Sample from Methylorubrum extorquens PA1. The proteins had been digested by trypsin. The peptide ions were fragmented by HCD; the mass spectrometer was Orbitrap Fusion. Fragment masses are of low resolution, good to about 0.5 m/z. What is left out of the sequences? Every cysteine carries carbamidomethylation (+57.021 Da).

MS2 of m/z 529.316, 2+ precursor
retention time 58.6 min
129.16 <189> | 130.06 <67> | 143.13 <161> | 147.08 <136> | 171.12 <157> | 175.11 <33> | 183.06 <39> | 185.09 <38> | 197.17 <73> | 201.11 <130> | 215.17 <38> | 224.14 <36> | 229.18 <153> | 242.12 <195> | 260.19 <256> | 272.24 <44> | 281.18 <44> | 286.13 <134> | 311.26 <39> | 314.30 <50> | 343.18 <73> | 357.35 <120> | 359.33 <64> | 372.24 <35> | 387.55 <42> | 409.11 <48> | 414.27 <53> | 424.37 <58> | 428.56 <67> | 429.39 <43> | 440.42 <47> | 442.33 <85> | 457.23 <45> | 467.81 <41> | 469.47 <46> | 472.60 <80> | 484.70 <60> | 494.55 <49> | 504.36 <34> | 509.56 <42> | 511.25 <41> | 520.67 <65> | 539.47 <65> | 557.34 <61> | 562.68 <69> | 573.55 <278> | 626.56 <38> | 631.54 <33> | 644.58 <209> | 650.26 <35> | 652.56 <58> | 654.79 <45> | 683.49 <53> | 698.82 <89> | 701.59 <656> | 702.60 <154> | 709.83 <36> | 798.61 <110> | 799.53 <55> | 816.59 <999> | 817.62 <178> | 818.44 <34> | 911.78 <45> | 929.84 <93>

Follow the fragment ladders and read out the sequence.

Converting the precursor at m/z 529.316 (2+) to neutral mass gives 1056.617 Da.

y ladder, starting at 19.018 for water plus a proton, read from the C-terminus:
y2 260.19: +241.17 = maybe K/Q + L/I; order not shown
y3 359.33: +99.14 = V
y4 472.60: +113.27 = L/I
y5 573.55: +100.95 = T
y6 644.58: +71.03 = A
y7 701.59: +57.01 = G
y8 816.59: +115.00 = D
y9 929.84: +113.25 = L/I
The last y ion falls 127.78 short of MH+, which corresponds to maybe K/Q, or A + G; order not shown

For the b series, read from the N-terminus and start from a proton (1.007):
b 129.16: +128.15 = maybe K/Q, or A + G; order not shown
b 357.35: +228.19 = maybe D + L/I, or E + V, or M + P, or N + N; order not shown
b 414.27: +56.92 = G
b 798.61: +384.34 = a stretch of undetermined residues
Difference between MH+ less water and the last b ion: 241.00 = maybe K/Q + L/I; order not shown

From these steps alone: [gap 128.15]LDGATLV[gap 241.17]. Mass does not tell L from I, so L stands for either.

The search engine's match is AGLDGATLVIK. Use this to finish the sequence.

128.15 = AG (calculated 128.059)
241.17 = IK (calculated 241.179)
Its calculated mass is 1056.618 Da, and the precursor gives 1056.617.

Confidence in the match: very high, 99%
Annotated peaks:
ion	m/z
y8	816.59
y7	701.59
y5	573.55
y2	260.19
y6	644.58
b2	129.16
y8+i	817.62
y7+i	702.60
b4	357.35
b9	798.61
y9	929.84
y4	472.60
y3	359.33
b5	414.27
y7-H2O	683.49
y6-H2O	626.56